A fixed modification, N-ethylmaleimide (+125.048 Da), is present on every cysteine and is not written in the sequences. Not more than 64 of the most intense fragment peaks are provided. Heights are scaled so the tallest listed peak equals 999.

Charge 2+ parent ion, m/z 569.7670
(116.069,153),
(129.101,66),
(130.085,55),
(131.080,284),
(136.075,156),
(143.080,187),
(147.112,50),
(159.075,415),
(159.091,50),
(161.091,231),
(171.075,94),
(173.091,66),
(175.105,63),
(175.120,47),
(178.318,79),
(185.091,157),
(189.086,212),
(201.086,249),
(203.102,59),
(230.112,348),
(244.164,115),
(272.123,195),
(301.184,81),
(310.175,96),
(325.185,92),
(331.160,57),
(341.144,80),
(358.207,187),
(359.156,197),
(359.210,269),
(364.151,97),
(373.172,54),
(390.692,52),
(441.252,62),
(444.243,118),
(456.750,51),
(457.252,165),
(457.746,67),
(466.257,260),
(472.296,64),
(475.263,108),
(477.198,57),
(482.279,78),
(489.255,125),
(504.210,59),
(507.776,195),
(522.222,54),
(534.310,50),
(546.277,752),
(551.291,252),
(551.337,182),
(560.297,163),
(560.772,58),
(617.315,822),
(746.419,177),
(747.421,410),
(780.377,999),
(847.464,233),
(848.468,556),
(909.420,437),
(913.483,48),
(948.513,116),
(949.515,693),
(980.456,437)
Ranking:
#1 SAAEYAGGAWR	almost certain
Modifications: none
Mass error: -0.8 ppm
Bonds covered: 7 of 10
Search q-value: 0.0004
From protein: BY PROTMAP: gi|647395577|emb|CDR37101.1| RHTO0S02e10792g1_1 [Rhodosporidium toruloides] (FGENESH: predicted gene_1.112, A0A0K3CAT2)
Order taken from the database: S1-A2, G8-W10
Peak labels: 175.12 = y_1; 489.26 = y_4; 546.28 = y_5; 617.32 = y_6; 780.38 = y_7; 390.69 = y_7++; 909.42 = y_8; 980.46 = y_9; 159.08 = b_2; 230.11 = b_3; 359.16 = b_4; 522.22 = b_5; 341.14 = b_4-H2O; 504.21 = b_5-H2O; 131.08 = a_2; 331.16 = a_4; 143.08 = internal-AA; 173.09 = internal-AE-CO; 201.09 = internal-AE; 272.12 = internal-AAE; 364.15 = internal-AEY; 136.08 = imm(Y); 159.09 = imm(W)

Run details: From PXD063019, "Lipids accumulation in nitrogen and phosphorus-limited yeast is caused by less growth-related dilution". Organisms in this study: Yarrowia lipolytica and Rhodotorula toruloides. Experimental condition: strain: IFO0880; material: cells; method: label-free data-dependent acquisition, Orbitrap Fusion Lumos. The proteins underwent trypsin digestion. The spectra were recorded with HCD fragmentation.